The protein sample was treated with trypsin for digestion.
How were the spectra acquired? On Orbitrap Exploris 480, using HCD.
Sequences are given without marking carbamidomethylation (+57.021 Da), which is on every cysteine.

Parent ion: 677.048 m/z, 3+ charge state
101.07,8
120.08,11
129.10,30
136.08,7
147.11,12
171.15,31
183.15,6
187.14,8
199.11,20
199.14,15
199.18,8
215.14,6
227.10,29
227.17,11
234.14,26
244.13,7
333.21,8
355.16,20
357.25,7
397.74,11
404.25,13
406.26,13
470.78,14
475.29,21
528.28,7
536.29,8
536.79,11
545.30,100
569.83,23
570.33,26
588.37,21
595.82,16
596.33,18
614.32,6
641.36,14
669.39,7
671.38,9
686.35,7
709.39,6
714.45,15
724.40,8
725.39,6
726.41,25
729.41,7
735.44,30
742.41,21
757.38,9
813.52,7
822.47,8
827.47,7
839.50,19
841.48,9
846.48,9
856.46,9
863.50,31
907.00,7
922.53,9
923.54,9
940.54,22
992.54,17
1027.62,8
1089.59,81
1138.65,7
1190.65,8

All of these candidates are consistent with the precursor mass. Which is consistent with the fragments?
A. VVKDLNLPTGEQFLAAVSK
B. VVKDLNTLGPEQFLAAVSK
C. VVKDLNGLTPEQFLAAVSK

C
Matched b and y ions stand at 11 for A, 15 for B and 18 for C.

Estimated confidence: 99%
Annotated peaks:
immonium Q: 101.07
immonium F: 120.08
y1-H2O+: 129.10
y1+: 147.11
a2+: 171.15
int LT-CO: 187.14
int TP: 199.11
b2+: 199.14
int LT: 215.14
int PE: 227.10
y2+: 234.14
int KD: 244.13
y3+: 333.21
int PEQ: 355.16
y4+: 404.25
b9++: 470.78
y5+: 475.29
y10-H2O++: 536.29
y10-NH3++: 536.79
y10++: 545.30
y6+: 588.37
y11++: 595.82
y11++ isotope: 596.33
b6+: 669.39
parent-NH3+++: 671.38
int PEQFLA: 686.35
b7-NH3+: 709.39
b7+: 726.41
y7+: 735.44
b8-NH3+: 822.47
b8+: 839.50
y8-NH3+: 846.48
y8+: 863.50
y17-H2O++: 907.00
b9-H2O+: 922.53
b9-H2O+ isotope: 923.54
b9+: 940.54
y9+: 992.54
y10+: 1089.59